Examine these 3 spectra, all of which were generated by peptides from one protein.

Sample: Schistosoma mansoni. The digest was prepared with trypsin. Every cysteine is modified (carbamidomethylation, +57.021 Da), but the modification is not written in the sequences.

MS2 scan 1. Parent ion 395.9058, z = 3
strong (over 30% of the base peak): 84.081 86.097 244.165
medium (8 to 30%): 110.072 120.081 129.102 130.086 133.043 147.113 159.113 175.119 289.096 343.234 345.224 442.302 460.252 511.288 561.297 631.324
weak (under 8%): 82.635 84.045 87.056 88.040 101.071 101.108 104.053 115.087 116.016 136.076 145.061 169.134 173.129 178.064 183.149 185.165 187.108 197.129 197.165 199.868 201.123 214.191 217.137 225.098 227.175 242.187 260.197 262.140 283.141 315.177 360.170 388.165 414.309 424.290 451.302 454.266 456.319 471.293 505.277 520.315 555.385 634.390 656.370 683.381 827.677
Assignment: KLTVLCQVPK
Match probability: 99%
Assigned peaks:
m/z 86.10: imm. L/I
m/z 84.08: imm. K-NH3
m/z 244.17: y2
m/z 129.10: y1-H2O
m/z 442.30: b4
m/z 147.11: y1
m/z 133.04: imm. C(cam)
m/z 631.32: y5
m/z 343.23: b3
m/z 130.09: y1-NH3
m/z 84.05: imm. Q-NH3
m/z 388.17: CQV internal
m/z 101.07: imm. Q
m/z 555.39: b5
m/z 424.29: b4-H2O
m/z 454.27: y4-NH3
m/z 242.19: b2
m/z 101.11: a1
m/z 414.31: a4
m/z 214.19: a2
m/z 471.29: y4
Further peaks fit a co-eluting peptide: DGKPLLTDGIR, charge 3, m/z 395.56; its peaks: y1 175.12, y3 345.22, y4 460.25, b5 511.29, y5 561.30

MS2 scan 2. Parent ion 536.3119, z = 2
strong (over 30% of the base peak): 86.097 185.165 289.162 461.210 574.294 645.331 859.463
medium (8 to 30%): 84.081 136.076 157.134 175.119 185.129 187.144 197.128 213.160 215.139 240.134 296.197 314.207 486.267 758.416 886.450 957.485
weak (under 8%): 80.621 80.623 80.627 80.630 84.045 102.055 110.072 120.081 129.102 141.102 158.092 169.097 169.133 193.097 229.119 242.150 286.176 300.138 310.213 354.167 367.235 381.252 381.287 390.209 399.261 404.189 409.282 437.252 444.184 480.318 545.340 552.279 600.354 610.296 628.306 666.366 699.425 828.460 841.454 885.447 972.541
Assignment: VLTIALGDGGR
Match probability: 99%
Assigned peaks:
m/z 86.10: imm. L/I
m/z 645.33: y7
m/z 859.46: y9
m/z 289.16: y3
m/z 185.17: a2
m/z 574.29: y6
m/z 461.21: y5
m/z 758.42: y8
m/z 213.16: b2
m/z 296.20: b3-H2O
m/z 187.14: LT-CO internal
m/z 215.14: LT internal
m/z 175.12: y1
m/z 157.13: IA-CO internal
m/z 314.21: b3
m/z 185.13: IA internal
m/z 197.13: LT-H2O internal
m/z 286.18: TIA internal
m/z 158.09: y1-NH3
m/z 404.19: y4
m/z 480.32: b5-H2O
m/z 628.31: y7-NH3
m/z 409.28: b4-H2O
m/z 242.15: ALG internal
m/z 399.26: LTIA internal
m/z 444.18: y5-NH3
m/z 841.45: y9-H2O
m/z 972.54: y10

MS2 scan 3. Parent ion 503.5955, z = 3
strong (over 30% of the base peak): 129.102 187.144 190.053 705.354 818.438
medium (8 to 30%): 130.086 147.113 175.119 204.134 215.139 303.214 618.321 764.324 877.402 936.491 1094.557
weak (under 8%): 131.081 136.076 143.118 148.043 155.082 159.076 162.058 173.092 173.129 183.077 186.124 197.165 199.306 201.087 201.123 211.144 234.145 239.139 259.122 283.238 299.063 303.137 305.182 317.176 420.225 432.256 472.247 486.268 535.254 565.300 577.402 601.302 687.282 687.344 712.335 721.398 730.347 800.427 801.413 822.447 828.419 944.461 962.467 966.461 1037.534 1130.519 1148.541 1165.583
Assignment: TIEAGTNTRPYTGK
Match probability: 99%
Assigned peaks:
m/z 187.14: a2
m/z 129.10: y1-H2O
m/z 1094.56: y10
m/z 936.49: y8
m/z 147.11: y1
m/z 215.14: b2
m/z 130.09: y1-NH3
m/z 204.13: y2
m/z 305.18: y3
m/z 565.30: y5
m/z 822.45: y7
m/z 472.25: b5
m/z 721.40: y6
m/z 186.12: y2-H2O
m/z 136.08: imm. Y
m/z 1165.58: y11
m/z 1037.53: y9

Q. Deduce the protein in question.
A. Alanine--tRNA ligase (G4VNT2).

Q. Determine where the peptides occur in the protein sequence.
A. TIEAGTNTRPYTGK (269-282), VLTIALGDGGR (304-314), KLTVLCQVPK (912-921).

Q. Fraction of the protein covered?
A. They cover 4% of the protein, 35 of its 980 residues.